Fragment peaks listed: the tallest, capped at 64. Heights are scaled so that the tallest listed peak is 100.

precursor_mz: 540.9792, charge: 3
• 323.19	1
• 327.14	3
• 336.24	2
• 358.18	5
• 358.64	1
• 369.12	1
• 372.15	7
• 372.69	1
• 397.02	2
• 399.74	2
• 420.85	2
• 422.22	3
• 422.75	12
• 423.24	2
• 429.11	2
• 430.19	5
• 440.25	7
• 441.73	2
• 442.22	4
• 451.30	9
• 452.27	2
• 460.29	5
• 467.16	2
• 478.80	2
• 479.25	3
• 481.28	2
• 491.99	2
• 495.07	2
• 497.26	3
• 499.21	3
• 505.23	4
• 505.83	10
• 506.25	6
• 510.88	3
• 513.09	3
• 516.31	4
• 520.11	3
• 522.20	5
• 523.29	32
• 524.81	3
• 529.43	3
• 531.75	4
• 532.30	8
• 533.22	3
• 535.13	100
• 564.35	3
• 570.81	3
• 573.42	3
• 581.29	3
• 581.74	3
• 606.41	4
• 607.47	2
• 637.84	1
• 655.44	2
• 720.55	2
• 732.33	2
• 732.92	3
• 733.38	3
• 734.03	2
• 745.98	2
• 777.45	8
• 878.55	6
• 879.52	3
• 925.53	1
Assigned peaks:
  460.29 y4
  573.42 y5
  720.55 y6
  777.45 y7
  878.55 y8
  606.41 b3
  422.75 b5²⁺
  451.30 b6²⁺
  524.81 b7²⁺
  535.13 p-H2O³⁺
  607.47 b3 M+1
  879.52 y8 M+1
Suggested sequence: [+304.2071]-MIGHTGFLLTAR [0.99]
Formula: C67[13C]7H122N18[15N]2O18S; Error: +1.0 ppm; Intensity explained: 46%; Cleavages seen: 6 of 11; From protein: tRNA (adenine(58)-N(1))-methyltransferase TrmI (KY5_1453c, A0A291Q421); Species: Streptomyces formicae; Neutral mass: 1619.916 Da; Residues whose order the peaks leave open: M1-G3, L9-R12

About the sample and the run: The sample is from Streptomyces formicae. The sample: material: whole-cell biomass; medium: SFM agar; time: 5 days growth. Protease used: trypsin. Instrument: Orbitrap Eclipse (fragmentation by CID). Expect fragment mass errors of up to 0.5 m/z.